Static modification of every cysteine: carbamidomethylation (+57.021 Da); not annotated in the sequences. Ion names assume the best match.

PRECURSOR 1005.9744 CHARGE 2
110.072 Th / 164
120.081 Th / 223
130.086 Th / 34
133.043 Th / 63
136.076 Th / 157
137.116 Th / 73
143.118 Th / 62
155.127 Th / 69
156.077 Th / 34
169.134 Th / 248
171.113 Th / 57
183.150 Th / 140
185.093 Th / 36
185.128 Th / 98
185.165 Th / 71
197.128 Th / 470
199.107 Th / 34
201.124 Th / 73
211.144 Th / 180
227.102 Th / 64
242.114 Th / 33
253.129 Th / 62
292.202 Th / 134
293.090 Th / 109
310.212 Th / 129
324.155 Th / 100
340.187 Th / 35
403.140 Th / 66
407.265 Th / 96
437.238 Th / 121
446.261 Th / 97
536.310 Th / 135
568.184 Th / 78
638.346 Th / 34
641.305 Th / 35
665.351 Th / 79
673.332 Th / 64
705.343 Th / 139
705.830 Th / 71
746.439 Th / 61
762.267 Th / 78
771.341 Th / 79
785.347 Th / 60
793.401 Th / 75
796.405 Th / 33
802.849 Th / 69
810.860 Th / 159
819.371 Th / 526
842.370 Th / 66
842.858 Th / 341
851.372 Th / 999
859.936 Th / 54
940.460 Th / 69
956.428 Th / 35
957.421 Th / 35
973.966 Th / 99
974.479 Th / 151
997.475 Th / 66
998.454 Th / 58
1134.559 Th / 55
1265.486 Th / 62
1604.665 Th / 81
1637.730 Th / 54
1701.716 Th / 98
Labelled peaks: 851.372: y14 2+, 819.371: y14-CH4SO 2+, 197.128: b2, 842.858: y14-NH3 2+, 169.134: a2, 120.081: Imm-F, 211.144: internal PL, 110.072: Imm-H, 183.150: internal PL-CO, 536.310: internal PPELV, 292.202: b3-H2O, 310.212: b3, 437.238: internal LPPE, 293.090: y2, 324.155: internal PPE, 1701.716: y14, 407.265: b4, 1604.665: y13, 665.351: internal PPELVE, 568.184: y4, 762.267: y6, 802.849: y13 2+, 997.475: p-NH3 2+, 842.370: y14-H2O 2+, 403.140: y3-H2O, 227.102: internal PE, 133.043: Imm-C(cam), 1265.486: y10, 746.439: b7, 859.936: b15 2+, 1637.730: y14-CH4SO, 340.187: internal PEL, 956.428: y16 2+, 199.107: internal PE-CO
Candidate sequences:
#1 VPLPPELVEQFGHM(ox)QCN [near certain, 99%]
Calculated monoisotopic mass: 2009.9339 Da | Precursor error: +0.2 ppm | Intensity explained: 71% | From protein: Nuclear pore complex protein Nup155 (NUP155, O75694) | Neutral mass: 2009.934 Da

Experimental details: The sample was sourced from Homo sapiens. Sample conditions: material: formalin-fixed paraffin-embedded tumor tissue; clinical group: diffuse large B-cell lymphoma; mixed: patient tumor and super-SILAC cell line standard; extract: tryptic peptides, strong anion exchange fractionation. Precursor fragmentation: HCD.